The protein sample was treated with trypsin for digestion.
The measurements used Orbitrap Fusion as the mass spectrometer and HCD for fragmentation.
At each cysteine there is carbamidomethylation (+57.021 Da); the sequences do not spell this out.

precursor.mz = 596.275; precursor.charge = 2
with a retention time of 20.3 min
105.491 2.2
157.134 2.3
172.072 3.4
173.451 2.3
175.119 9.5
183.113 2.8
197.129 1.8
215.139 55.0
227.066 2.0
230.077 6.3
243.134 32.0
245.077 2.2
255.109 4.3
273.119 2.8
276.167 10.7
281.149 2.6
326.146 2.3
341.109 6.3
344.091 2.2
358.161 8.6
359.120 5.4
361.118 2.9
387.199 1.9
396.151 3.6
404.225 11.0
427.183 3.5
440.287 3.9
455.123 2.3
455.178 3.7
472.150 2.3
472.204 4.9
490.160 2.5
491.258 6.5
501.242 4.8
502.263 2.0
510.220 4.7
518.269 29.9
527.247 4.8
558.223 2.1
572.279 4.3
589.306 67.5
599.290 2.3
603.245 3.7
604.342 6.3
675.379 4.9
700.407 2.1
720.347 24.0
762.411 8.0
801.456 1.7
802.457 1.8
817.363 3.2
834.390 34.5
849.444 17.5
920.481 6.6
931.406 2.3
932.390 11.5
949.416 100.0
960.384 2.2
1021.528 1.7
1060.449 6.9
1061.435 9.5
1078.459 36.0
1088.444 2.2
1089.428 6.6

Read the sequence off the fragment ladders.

A precursor at m/z 596.275 with charge 2+ means a neutral mass of 1190.535 Da.

Reading the y ions from the C-terminus, with water plus a proton (19.018) as the start:
y1 175.119: +156.101 = R
y2 276.167: +101.048 = T
y3 404.225: +128.058 = Q
y4 518.269: +114.044 = N
y5 589.306: +71.037 = A
y6 720.347: +131.041 = M
y7 834.390: +114.043 = N
y8 949.416: +115.026 = D
y9 1078.459: +129.043 = E
Step from the final y ion to the whole peptide (MH+): 113.08 = L/I

b series from the N-terminal end, starting value H+ (1.007):
b2 243.134: +242.127 = perhaps E + L/I, or K + N (order unknown)
b3 358.161: +115.027 = D
b4 472.204: +114.043 = N
b5 603.245: +131.041 = M

The peptide that matches is IEDNMANQTR, with a calculated mass of 1190.535 Da. The steps do not tell L from I, so the letters chosen there are not shown by the ladders.

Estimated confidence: 99%
Fragment matches: y1 (175.119), y2 (276.167), y3 (404.225), y4 (518.269), y5 (589.306), y6 (720.347), y7 (834.390), y8 (949.416), y9 (1078.459), b2 (243.134), b3 (358.161), b4 (472.204), b5 (603.245), y3-17 (387.199), y4-17 (501.242), y5-17 (572.279), y7-17 (817.363), y8-18 (931.406), y8-17 (932.390), y9-18 (1060.449), y9-17 (1061.435), b4-17 (455.178), a2 (215.139), ED-18 internal (227.066), DN internal (230.077), ED internal (245.077), EDN-18 internal (341.109), EDN internal (359.120), DNM internal (361.118), EDNM internal (490.160)